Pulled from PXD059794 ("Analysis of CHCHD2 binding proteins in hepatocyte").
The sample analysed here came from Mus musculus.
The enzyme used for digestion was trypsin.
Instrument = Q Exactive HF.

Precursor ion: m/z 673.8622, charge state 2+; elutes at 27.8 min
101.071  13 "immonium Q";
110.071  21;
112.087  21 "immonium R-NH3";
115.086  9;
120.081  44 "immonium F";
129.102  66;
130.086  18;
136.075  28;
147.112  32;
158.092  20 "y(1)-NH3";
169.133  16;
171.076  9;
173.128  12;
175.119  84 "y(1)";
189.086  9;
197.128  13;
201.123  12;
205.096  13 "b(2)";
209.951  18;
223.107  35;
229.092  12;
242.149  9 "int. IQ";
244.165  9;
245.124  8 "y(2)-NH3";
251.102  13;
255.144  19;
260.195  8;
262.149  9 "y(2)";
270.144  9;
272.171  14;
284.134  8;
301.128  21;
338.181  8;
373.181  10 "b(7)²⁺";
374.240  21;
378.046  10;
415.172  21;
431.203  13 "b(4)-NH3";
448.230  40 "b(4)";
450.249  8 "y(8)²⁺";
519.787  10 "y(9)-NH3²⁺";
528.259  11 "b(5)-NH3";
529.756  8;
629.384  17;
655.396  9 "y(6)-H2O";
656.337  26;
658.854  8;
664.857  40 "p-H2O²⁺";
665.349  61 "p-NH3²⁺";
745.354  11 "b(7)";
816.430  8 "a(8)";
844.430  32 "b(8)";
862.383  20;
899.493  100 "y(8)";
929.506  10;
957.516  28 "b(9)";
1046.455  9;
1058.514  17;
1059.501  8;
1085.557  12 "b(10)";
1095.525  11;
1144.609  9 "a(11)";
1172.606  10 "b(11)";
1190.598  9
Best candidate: FGSRPEAVIQSR
ID confidence: firm, 99%
Modifications: none
Theoretical neutral mass: 1345.7102 Da
Intensity explained: 51%
Bonds covered: 7 of 11
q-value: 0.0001
Protein match: LIM domain and actin-binding protein 1 (Lima1, Q9ERG0)
Position in protein: 130-141
Species: Mus musculus
Residues whose order the peaks leave open: F1-G2, S3-R4, P5-A7